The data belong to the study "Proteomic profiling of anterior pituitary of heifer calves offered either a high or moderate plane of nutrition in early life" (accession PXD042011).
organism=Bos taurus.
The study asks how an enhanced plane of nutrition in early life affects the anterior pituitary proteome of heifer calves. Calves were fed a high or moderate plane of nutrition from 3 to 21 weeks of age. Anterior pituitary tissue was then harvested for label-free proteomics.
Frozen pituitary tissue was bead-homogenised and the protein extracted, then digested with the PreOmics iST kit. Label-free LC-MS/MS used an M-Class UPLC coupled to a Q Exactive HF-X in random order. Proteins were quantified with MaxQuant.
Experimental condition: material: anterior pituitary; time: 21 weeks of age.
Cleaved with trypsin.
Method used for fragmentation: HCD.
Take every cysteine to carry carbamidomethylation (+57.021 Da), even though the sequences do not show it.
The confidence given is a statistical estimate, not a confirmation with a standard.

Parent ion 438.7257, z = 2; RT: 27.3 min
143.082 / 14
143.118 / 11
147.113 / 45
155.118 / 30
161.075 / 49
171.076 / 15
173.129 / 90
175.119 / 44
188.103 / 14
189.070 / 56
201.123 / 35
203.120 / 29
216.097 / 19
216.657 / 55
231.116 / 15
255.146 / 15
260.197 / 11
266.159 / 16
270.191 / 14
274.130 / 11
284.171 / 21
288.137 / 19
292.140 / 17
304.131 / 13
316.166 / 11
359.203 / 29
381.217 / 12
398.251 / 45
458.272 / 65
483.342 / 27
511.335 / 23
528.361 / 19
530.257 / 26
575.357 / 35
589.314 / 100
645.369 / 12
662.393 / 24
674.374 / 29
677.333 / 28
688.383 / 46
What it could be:
- GMVMVSPR [near certain]
Chemical formula: C36H65N11O10S2
Precursor error: +1.3 ppm
Organism: Bos taurus
Precursor neutral mass: 875.437 Da
Assignments:
a2+	161.075
y1+	175.119
b2+	189.070
y2-NH3+	255.146
b3+	288.137
y3+	359.203
y4+	458.272
y5+	589.314
y6+	688.383